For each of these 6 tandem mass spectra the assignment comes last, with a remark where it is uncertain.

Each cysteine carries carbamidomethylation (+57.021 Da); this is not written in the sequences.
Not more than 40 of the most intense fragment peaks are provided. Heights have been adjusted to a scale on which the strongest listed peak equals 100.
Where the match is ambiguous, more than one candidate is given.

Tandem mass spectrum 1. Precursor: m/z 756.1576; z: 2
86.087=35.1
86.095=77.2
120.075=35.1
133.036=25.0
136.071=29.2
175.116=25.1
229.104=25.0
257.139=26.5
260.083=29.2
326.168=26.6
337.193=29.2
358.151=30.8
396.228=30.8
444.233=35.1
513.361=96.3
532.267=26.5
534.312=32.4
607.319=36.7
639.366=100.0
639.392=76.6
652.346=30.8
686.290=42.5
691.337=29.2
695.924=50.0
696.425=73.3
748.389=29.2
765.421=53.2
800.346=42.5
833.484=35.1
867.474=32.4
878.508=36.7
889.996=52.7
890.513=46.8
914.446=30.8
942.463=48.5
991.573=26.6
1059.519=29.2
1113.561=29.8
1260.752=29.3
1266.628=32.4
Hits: unidentified

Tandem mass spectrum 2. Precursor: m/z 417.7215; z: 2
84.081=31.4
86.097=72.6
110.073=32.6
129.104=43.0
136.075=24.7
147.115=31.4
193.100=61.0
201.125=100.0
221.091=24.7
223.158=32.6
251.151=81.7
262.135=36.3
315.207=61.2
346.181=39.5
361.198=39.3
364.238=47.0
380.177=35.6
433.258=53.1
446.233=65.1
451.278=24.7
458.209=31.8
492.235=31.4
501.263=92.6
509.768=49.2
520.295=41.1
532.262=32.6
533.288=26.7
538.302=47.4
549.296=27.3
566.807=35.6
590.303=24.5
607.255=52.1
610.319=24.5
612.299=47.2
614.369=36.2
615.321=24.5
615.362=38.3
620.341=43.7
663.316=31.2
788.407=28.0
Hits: no peptide assigned

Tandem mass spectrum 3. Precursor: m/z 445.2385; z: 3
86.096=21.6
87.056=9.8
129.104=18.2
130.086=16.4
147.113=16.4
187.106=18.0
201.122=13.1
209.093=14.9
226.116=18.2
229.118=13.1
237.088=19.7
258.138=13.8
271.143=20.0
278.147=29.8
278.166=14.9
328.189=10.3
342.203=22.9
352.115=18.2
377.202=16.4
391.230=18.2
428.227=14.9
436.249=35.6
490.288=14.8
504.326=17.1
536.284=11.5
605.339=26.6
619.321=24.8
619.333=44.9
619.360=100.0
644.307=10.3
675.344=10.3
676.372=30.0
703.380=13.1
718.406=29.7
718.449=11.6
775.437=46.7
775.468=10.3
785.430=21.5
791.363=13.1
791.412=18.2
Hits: no reliable match

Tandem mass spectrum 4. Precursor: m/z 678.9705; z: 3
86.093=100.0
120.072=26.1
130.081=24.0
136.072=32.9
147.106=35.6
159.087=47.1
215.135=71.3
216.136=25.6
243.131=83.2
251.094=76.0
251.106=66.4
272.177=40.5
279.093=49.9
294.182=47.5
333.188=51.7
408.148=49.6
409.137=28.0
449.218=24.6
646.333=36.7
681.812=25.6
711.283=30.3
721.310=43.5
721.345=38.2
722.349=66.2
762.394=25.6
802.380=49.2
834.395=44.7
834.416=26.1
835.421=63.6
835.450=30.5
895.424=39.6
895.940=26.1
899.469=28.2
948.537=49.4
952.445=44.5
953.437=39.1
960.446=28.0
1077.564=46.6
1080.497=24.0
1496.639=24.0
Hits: no confident match

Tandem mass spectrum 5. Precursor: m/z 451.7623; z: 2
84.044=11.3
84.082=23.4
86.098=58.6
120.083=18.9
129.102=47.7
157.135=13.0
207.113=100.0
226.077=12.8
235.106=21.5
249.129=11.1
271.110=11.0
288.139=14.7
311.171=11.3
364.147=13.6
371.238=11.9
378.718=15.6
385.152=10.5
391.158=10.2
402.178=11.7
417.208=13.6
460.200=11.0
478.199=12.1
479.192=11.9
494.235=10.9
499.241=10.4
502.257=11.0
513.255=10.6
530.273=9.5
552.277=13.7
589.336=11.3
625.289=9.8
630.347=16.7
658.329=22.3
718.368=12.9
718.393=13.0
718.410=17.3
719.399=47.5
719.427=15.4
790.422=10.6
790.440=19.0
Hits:
#1 IACGKVVR	0.40
Fragment ions:
ion	m/z
immonium L/I	86.10
immonium K-17	84.08
y6	718.41
a2	157.14
b4	402.18
b5-17	513.26
b5	530.27

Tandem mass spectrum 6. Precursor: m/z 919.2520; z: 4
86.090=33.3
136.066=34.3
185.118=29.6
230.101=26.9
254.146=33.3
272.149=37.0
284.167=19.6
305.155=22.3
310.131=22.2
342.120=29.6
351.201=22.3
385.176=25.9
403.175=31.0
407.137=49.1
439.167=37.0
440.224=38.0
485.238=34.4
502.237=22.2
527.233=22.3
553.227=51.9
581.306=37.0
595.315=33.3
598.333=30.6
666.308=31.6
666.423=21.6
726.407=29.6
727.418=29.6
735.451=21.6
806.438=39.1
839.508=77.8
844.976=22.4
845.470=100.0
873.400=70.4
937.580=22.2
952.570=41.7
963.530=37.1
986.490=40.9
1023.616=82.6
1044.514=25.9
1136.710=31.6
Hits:
#1 ALSLPLTQLPVSLECYTVPPEDNLALLQLYFR	0.60
Fragment ions:
ion	m/z
y8	1023.62
internal-PPEDN	553.23
y7	952.57
y4-17	581.31
b3-18	254.15
y9	1136.71
y4	598.33
y5	726.41
y14^2+	844.98
y2-17	305.16
b9	937.58

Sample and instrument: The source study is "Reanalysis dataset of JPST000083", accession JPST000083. Organism(s): Homo sapiens. Digestion enzyme: trypsin. Measured on TripleTOF 5600.